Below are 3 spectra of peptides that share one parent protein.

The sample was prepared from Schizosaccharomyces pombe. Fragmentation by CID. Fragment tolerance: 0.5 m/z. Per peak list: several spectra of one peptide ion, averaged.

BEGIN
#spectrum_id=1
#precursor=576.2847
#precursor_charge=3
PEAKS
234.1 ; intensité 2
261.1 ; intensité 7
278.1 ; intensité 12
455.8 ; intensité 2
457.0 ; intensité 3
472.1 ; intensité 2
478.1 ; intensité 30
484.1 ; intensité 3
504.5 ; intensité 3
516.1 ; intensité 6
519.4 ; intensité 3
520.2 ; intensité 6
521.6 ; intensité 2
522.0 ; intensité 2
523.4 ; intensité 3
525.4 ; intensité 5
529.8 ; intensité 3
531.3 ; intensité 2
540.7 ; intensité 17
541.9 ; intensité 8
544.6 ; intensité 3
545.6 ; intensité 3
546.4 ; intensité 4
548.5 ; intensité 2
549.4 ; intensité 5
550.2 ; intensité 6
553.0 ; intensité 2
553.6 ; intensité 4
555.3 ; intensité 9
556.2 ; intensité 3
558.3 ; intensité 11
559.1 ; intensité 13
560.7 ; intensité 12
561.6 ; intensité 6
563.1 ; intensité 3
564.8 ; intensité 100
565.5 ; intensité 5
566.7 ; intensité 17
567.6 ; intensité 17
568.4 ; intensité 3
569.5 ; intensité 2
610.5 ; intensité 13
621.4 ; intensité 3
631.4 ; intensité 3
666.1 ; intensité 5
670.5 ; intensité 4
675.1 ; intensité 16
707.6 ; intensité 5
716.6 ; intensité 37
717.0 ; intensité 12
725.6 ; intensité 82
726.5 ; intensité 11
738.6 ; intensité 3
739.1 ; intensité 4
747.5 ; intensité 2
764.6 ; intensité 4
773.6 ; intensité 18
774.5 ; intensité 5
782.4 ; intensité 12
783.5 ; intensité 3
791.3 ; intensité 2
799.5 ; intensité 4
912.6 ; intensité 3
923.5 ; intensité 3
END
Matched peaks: 234.1 [y2], 555.3 [y5], 799.5 [y7], 912.6 [y8], 525.4 [y9++], 560.7 [y10++], 610.5 [y11++], 675.1 [y12++], 725.6 [y13++], 278.1 [b2], 747.5 [b13++], 716.6 [y13-H2O++], 478.1 [y13-H2O+++], 773.6 [y14-H2O++], 556.2 [y5 isotope]
Call: YNTEVAHLEDALHSK (99%)

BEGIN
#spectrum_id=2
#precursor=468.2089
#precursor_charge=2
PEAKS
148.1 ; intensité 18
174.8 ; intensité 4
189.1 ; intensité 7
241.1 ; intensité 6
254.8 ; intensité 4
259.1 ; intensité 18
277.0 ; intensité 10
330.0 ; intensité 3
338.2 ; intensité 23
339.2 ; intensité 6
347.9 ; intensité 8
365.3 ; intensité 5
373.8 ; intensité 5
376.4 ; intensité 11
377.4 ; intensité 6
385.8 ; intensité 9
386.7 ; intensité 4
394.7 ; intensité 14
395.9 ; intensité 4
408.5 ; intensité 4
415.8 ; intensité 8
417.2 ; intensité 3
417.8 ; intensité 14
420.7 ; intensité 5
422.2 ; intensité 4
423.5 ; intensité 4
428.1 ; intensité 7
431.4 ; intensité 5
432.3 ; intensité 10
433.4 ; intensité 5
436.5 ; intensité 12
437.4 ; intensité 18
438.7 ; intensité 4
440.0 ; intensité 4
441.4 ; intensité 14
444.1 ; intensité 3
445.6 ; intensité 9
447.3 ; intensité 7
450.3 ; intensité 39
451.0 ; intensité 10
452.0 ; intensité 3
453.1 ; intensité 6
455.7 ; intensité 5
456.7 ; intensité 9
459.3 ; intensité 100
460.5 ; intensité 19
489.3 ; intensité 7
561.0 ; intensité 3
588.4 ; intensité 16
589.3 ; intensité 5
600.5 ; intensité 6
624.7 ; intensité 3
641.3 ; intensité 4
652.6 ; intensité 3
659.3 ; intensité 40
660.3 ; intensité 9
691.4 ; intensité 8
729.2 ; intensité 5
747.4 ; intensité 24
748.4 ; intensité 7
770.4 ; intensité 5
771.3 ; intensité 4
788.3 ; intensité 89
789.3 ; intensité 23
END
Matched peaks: 148.1 [y1], 277.0 [y2], 447.3 [y4], 747.4 [y6], 417.8 [y7++], 189.1 [b2], 489.3 [b4], 588.4 [b5], 659.3 [b6], 788.3 [b7], 394.7 [b7++], 259.1 [y2-H2O], 641.3 [b6-H2O], 770.4 [b7-H2O], 459.3 [precursor-H2O++], 589.3 [b5 isotope], 660.3 [b6 isotope], 748.4 [y6 isotope], 789.3 [b7 isotope]
Call: TSYHVAEE (99%)

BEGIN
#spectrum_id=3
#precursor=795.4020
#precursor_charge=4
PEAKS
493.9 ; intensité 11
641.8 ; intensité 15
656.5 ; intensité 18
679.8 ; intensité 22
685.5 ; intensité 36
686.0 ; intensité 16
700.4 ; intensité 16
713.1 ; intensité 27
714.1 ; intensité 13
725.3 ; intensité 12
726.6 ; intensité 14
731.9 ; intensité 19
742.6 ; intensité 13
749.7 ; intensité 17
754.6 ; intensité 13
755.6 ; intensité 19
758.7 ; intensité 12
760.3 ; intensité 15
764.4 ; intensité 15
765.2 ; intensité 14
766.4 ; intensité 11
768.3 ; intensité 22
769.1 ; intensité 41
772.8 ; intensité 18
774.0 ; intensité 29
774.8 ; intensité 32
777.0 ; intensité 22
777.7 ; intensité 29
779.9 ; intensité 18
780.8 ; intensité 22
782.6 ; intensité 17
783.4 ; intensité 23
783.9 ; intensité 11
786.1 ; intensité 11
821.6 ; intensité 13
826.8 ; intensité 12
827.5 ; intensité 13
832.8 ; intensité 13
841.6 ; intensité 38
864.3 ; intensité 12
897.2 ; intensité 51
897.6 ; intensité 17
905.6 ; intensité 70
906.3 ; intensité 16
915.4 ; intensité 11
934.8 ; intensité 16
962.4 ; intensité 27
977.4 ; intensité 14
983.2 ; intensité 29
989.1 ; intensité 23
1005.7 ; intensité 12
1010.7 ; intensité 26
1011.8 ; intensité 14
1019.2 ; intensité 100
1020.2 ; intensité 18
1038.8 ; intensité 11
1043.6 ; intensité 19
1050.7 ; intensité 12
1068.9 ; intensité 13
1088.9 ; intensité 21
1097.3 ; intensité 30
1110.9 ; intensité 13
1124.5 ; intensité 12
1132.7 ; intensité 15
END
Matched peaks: 841.6 [y14++], 905.6 [y15++], 1019.2 [y17++], 1068.9 [y18++], 1097.3 [y19++], 1132.7 [y20++], 700.4 [b6], 915.4 [b8], 1043.6 [b10], 934.8 [b17++], 685.5 [b13++ or y6-NH3]
Call: TLENELSQAGVNLQEQIHQNDDLIESLK (99%)

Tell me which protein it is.
Endocytosis protein end4 (end4, Q9P6L5).

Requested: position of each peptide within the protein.
TLENELSQAGVNLQEQIHQNDDLIESLK (454-481), YNTEVAHLEDALHSK (600-614), TSYHVAEE (1095-1102).

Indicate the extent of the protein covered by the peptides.
Residue count: 51 covered of 1102 total (5%).